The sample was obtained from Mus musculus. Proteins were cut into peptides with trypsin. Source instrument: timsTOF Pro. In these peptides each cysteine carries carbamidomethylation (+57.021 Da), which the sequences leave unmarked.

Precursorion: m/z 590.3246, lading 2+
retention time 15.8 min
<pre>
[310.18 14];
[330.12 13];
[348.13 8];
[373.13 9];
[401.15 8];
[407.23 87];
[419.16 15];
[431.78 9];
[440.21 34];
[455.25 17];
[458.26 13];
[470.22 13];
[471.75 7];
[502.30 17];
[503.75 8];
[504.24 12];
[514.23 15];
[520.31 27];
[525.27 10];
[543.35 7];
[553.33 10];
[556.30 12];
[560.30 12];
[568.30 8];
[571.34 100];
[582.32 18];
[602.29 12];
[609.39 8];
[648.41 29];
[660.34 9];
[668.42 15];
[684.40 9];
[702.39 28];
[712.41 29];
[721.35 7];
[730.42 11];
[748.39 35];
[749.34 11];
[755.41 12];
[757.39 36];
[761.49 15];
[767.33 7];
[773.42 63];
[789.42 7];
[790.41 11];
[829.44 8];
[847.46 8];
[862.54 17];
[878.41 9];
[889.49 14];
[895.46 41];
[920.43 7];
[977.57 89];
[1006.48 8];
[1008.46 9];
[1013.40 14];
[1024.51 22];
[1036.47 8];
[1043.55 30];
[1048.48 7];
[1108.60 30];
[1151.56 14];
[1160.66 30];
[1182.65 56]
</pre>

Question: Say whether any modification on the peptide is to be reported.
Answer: No.

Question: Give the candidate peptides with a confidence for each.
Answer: AMDTLKIPYK
Confidence in the match: very high, 99%

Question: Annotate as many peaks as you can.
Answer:
310.18 y2
401.15 b4-18
407.23 y3
419.16 b4
431.78 y7(2+)
458.26 DTLK internal
502.30 y4-18
514.23 b5-18
520.31 y4
648.41 y5
660.34 b6
755.41 b7-18
761.49 y6
773.42 b7
862.54 y7
977.57 y8
1108.60 y9